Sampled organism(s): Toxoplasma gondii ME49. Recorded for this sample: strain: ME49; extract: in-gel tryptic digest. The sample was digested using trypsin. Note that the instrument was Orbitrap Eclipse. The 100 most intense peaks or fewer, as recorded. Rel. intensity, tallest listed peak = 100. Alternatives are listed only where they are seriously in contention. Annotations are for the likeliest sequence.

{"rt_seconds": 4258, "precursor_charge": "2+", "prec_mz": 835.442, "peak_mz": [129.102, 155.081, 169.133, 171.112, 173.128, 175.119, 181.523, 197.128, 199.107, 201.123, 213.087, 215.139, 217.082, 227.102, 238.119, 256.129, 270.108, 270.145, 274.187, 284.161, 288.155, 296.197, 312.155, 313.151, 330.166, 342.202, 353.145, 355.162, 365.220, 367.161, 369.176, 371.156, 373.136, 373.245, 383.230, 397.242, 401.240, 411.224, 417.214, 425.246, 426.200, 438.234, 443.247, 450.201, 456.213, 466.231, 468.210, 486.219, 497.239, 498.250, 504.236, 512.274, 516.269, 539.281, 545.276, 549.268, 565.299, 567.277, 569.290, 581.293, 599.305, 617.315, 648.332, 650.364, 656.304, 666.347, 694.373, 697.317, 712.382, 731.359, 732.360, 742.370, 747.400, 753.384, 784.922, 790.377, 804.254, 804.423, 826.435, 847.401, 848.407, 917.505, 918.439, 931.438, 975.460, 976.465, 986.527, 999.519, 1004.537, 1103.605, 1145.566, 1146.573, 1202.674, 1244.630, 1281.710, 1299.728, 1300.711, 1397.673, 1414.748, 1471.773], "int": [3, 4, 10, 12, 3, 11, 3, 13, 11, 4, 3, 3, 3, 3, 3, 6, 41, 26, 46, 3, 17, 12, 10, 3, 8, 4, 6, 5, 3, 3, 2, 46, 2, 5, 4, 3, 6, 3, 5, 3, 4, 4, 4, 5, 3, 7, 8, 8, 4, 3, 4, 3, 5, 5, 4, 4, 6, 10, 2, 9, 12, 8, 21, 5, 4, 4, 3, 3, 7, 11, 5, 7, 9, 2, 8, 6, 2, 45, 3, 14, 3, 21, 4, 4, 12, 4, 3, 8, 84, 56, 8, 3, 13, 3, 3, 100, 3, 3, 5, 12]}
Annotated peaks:
int PG	155.081
int PV-CO	169.133
a2	171.112
int SL-CO	173.128
y1	175.119
int PV	197.128
b2	199.107
int SL	201.123
int DP	213.087
int TD	217.082
b3-H2O	238.119
b3	256.129
int PGD	270.108
y2	274.187
int PVV	296.197
int DPV	312.155
b4-H2O	353.145
int PGDP	367.161
int GDPV	369.176
b4	371.156
int PVVS	383.230
int DPVV	411.224
b5-H2O	450.201
int PGDPV	466.231
b5	468.210
a6	539.281
b6-H2O	549.268
int PGDPVV	565.299
b6	567.277
y6	648.332
y13++	650.364
b7	666.347
y7	747.400
b8	753.384
y16++	784.922
y8	804.423
precursor-H2O++	826.435
y9	917.505
y10-H2O	986.527
y10	1004.537
y11	1103.605
y12	1202.674
y13-H2O	1281.710
y13	1299.728
y14	1414.748
y15	1471.773
Suggested sequence: TPGDPVVSLGVGTTDVR (0.99)
Monoisotopic mass: 1668.8683 Da | Share of listed intensity explained: 70% | From protein: Bacterial alpha-2-macroglobulin MG10 domain-containing protein (TGME49_288000, S8EWM8) | Order not shown by the fragments: G12-D15